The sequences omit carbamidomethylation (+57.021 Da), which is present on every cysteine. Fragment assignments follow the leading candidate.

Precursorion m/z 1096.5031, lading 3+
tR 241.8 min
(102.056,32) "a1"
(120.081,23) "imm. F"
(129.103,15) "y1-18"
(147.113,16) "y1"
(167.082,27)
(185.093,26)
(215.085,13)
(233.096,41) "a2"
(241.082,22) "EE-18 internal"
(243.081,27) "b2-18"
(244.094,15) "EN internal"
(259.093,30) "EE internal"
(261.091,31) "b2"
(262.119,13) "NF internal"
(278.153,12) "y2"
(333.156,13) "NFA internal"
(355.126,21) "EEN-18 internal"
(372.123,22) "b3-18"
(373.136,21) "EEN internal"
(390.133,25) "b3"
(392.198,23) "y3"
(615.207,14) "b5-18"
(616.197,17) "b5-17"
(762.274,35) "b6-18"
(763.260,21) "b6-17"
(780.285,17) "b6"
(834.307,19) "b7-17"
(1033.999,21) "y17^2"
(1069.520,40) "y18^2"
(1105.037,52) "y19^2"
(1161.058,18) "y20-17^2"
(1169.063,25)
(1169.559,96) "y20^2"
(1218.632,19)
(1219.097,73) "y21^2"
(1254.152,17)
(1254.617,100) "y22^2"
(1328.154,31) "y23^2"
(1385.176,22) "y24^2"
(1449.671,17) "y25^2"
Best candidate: EMEENFAVEAANYQDTIGRLQDEIQ[+0.9840]NMK
Estimated confidence: 0.25
Close rivals: EMEENFAVEAAN[+0.9840]YQDTIGRLQDEIQNMK (prob. 0.20); EMEENFAVEAANYQDTIGRLQ[+0.9840]DEIQNMK (prob. 0.20); EMEENFAVEAANYQ[+0.9840]DTIGRLQDEIQNMK (prob. 0.15)
Observed mass: 3286.487 Da

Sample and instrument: Derived from Homo sapiens. Sample conditions: material: cells; extract: HLA class I bound peptides (immunoprecipitation); fraction: SCX fraction 2. Fragmentation type: HCD.